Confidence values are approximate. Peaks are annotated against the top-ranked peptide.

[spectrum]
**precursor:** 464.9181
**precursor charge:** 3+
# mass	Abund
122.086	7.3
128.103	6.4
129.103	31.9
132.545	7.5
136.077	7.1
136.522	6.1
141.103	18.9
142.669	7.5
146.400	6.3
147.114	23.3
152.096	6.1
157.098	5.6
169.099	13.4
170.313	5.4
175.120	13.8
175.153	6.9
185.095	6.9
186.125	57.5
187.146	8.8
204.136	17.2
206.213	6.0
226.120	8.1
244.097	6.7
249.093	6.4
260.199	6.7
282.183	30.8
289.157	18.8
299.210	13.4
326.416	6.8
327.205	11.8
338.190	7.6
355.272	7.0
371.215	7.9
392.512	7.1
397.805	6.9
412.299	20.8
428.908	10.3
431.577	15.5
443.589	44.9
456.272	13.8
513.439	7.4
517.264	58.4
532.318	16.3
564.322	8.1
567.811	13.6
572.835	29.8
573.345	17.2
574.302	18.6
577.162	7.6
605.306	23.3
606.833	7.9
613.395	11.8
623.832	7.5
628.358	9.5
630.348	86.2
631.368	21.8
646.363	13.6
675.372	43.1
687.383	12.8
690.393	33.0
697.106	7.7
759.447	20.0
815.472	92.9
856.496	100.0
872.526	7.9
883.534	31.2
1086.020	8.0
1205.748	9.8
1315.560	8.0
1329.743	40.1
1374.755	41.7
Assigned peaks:
y1-H2O: 129.10
y1: 147.11
b2-CH4SO: 185.10
b2: 249.09
y6++: 338.19
parent-CH4SO+++: 443.59
y10-NH3++: 564.32
y10++: 572.84
b5: 605.31
b11++: 623.83
y6: 675.37
y8-H2O: 883.53
Top hit: TM[Oxidation]KDILGDKVEK
Certainty: high
PTMs: oxidation on M2 | Molecular formula: C59H105N15O21S | Intensity explained: 20% | Cleavages seen: 4 of 11 | Source protein: Heat shock protein 90 (HSP-90, Q8I8Z4) | Position in protein: 533-544 | Measured neutral mass: 1391.732 Da

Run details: organism=Diplonema papillatum. Cleaved with trypsin. Instrument for these spectra: LTQ Orbitrap Elite. Fragment m/z values are singly charged equivalents where a charge could be assigned, and as recorded otherwise.